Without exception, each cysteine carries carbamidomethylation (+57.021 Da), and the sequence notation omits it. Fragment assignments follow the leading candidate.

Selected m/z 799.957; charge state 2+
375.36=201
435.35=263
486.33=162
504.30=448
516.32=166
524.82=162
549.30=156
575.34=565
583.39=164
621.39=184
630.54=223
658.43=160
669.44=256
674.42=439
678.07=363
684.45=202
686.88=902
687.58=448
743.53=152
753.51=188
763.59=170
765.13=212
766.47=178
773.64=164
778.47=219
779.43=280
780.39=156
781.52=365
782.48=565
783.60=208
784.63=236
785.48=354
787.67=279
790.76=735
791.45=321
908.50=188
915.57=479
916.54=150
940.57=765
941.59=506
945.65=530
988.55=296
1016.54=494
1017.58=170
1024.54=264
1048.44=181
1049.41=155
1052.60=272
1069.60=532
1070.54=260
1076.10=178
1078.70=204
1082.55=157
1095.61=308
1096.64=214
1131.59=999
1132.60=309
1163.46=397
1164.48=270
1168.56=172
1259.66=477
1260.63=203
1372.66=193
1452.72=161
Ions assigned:
* 375.36 = y3
* 504.30 = y4
* 575.34 = y5
* 674.42 = y6
* 915.57 = y8
* 1016.54 = y9
* 1131.59 = y10
* 1259.66 = y11
* 630.54 = y11^2
* 1372.66 = y12
* 686.88 = y12^2
* 743.53 = y13^2
* 583.39 = b5
* 684.45 = b6
* 1024.54 = b9
* 1095.61 = b10
* 1452.72 = b13
* 486.33 = y4-H2O
* 779.43 = b7-H2O
* 908.50 = b8-NH3
* 1078.70 = b10-NH3
* 790.76 = prec-H2O^2
* 780.39 = b7-H2O+i
* 916.54 = y8+i
* 1017.58 = y9+i
* 1096.64 = b10+i
* 1132.60 = y10+i
* 1260.63 = y11+i
Sequences that fit:
  LLLQDTLQVAEVEK, probability 99%
Modifications: none; Formula: C71H123N17O24; Theoretical neutral mass: 1597.8927 Da; Bonds covered: 11 of 13; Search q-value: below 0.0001; Neutral mass: 1597.899 Da; Order not fixed by the main ion series: L7-Q8, V12-E13

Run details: The sample under study is from Magallana gigas. Experimental condition: material: gill mitochondria; extract: phosphoprotein-enriched mitochondrial proteins. Peptides were generated by digestion with trypsin. Fragments were measured at unit resolution, so match them within 0.5 m/z.